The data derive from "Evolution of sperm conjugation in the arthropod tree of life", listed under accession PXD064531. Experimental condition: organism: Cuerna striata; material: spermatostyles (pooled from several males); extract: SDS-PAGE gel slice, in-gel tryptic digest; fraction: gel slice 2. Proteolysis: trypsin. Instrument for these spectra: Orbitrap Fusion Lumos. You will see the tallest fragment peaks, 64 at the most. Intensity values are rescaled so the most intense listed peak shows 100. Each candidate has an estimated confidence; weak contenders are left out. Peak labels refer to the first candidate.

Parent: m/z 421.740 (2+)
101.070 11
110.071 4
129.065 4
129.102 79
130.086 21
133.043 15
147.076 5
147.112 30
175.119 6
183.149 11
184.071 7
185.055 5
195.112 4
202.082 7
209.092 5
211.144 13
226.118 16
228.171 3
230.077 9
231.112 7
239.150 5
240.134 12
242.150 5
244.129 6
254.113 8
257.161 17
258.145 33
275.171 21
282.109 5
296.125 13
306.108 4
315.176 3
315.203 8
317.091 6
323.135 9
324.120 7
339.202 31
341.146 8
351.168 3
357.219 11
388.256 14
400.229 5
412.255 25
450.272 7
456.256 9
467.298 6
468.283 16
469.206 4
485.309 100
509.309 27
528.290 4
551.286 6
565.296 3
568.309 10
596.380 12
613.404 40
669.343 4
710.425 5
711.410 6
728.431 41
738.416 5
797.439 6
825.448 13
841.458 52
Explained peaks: [(101.07, "imm. Q"), (129.10, "y1-H2O"), (130.09, "y1-NH3"), (147.11, "y1"), (183.15, "int PL-CO"), (202.08, "a2"), (211.14, "int PL"), (230.08, "b2"), (242.15, "int LQ"), (244.13, "int DK"), (257.16, "y2-H2O"), (258.15, "y2-NH3"), (275.17, "y2"), (339.20, "int PLQ"), (341.15, "b3-NH3"), (388.26, "y3"), (467.30, "y4-H2O"), (468.28, "y4-NH3"), (485.31, "y4"), (551.29, "b5-NH3"), (568.31, "b5"), (596.38, "y5-NH3"), (613.40, "y5"), (710.43, "y6-H2O"), (711.41, "y6-NH3"), (728.43, "y6")]
Candidate: NDKPLQK
P(correct): 99%
Modified residues: none | Elemental formula: C36H63N11O12 | Calculated mass: 841.4658 Da | Share of listed intensity explained: 62% | Bond coverage: 6 of 6 | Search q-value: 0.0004 | Protein match: Uncharacterized protein (g.27274, A0A1B6FCZ9) | Protein positions: 34-40 | Termini: one end was not made by the enzyme